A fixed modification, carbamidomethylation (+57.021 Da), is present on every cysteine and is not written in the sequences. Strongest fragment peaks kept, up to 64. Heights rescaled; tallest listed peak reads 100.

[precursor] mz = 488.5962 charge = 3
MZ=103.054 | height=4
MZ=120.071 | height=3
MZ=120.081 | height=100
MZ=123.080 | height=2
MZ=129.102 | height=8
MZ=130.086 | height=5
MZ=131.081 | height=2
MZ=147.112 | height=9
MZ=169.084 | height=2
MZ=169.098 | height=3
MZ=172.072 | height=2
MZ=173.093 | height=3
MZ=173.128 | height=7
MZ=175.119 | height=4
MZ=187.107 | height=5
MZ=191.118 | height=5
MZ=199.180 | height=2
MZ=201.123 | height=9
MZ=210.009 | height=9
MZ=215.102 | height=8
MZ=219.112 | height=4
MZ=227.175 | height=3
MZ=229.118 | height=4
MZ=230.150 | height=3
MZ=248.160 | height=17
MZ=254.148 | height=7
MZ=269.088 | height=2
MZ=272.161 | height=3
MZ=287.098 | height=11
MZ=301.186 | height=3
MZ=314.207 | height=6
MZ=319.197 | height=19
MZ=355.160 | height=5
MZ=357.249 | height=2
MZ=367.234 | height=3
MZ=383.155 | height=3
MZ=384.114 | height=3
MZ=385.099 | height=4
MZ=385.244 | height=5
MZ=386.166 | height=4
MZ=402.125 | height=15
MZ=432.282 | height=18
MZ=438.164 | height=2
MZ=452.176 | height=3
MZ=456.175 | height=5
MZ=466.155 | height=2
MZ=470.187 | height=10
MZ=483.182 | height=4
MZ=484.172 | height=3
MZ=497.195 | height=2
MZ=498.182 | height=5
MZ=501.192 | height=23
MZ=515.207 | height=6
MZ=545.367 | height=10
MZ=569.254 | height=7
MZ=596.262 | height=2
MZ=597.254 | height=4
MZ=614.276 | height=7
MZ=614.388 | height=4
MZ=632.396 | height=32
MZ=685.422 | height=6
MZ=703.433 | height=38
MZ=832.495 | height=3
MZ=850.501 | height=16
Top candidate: VDGNDLFASLLATK
Match probability: 99%
Mods: none; Chemical formula: C65H106N16O22; Monoisotopic mass: 1462.7668 Da; Precursor error: +0.0 ppm; Bond coverage: 11 of 13; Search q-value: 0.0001; From protein: 2-oxoisovalerate dehydrogenase subunit alpha (TGGT1_239490, S7W6J0); Residues: 420-433; Neutral mass: 1462.767 Da
Fragment annotation:
120.081: Imm-F
703.433: y7
632.396: y6
501.192: b5
319.197: y3
432.282: y4
248.160: y2
850.501: y8
402.125: internal DGND
287.098: internal DGN
545.367: y5
201.123: internal SL
147.112: y1
129.102: y1-H2O
215.102: b2
173.128: internal SL-CO
254.148: internal ASL-H2O
614.276: b6
685.422: y7-H2O
314.207: internal SLL
187.107: a2
191.118: internal FA-CO
385.244: internal ASLL
130.086: y1-NH3
386.166: b4
229.118: internal DL
597.254: b6-NH3
483.182: b5-H2O
219.112: internal FA
614.388: y6-H2O
230.150: y2-H2O
272.161: internal ASL
484.172: b5-NH3
301.186: y3-H2O
227.175: internal LL
173.093: internal AT
832.495: y8-H2O
172.072: internal GN
596.262: b6-H2O
199.180: internal LL-CO

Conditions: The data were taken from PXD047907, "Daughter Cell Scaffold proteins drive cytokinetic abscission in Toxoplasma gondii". This one is from Toxoplasma gondii GT1. Recorded for this sample: material: tachyzoites. Proteins were proteolysed with trypsin. Measured on Q Exactive.